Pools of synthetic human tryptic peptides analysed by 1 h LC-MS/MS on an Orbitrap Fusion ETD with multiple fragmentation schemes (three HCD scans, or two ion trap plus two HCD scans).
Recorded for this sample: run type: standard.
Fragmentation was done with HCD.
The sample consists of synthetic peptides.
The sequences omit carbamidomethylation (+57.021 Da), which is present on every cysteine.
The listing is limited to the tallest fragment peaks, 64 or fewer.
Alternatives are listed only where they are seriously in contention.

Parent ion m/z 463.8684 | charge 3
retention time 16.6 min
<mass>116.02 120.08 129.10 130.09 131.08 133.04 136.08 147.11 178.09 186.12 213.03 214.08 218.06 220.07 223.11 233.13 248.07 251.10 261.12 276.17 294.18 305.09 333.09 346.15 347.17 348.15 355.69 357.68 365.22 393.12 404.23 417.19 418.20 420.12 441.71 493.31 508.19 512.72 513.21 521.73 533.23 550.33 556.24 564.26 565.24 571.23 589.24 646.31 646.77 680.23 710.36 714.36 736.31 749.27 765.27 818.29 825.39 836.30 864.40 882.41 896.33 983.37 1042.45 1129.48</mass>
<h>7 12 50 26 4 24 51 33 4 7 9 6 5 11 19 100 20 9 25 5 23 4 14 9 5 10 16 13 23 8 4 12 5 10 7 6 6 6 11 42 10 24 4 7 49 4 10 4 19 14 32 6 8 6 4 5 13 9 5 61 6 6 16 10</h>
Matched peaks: 147.11 -> y1 +K; 294.18 -> y2 +F; 365.22 -> y3 +A; 493.31 -> y4 +K; 550.33 -> y5 +G; 710.36 -> y6 +C; 355.69 -> y6++; 825.39 -> y7 +D; 882.41 -> y8 +G; 441.71 -> y8++; 1042.45 -> y9 +C; 521.73 -> y9++; 1129.48 -> y10 +S; 565.24 -> y10++; 646.77 -> y11++ +Y; 261.12 -> b2 +PY; 348.15 -> b3 +S; 508.19 -> b4 +C; 680.23 -> b6 +GD; 129.10 -> y1-H2O; 130.09 -> y1-NH3; 276.17 -> y2-H2O; 347.17 -> y6-NH3++; 864.40 -> y8-H2O; 512.72 -> y9-H2O++; 513.21 -> y9-NH3++; 556.24 -> y10-H2O++; 233.13 -> a2; 186.12 -> int. GK; 218.06 -> int. CG; 220.07 -> int. SC-CO; 223.11 -> int. YS-CO; 248.07 -> int. SC; 251.10 -> int. YS; 305.09 -> int. SCG; 333.09 -> int. CGD; 346.15 -> int. CGK; 404.23 -> int. GKAF; 420.12 -> int. SCGD; 120.08 -> F immonium; 133.04 -> C(cam) immonium; 136.08 -> Y immonium
Likeliest peptide: PYSCGDCGKAFK 99%
Modified residues: only the fixed ones
Elemental formula: C59H88N16O19S2
Calculated monoisotopic mass: 1388.5853 Da
Error: -1.4 ppm
Bonds covered: 11 of 11
Neutral mass: 1388.583 Da
Order not shown by the fragments: none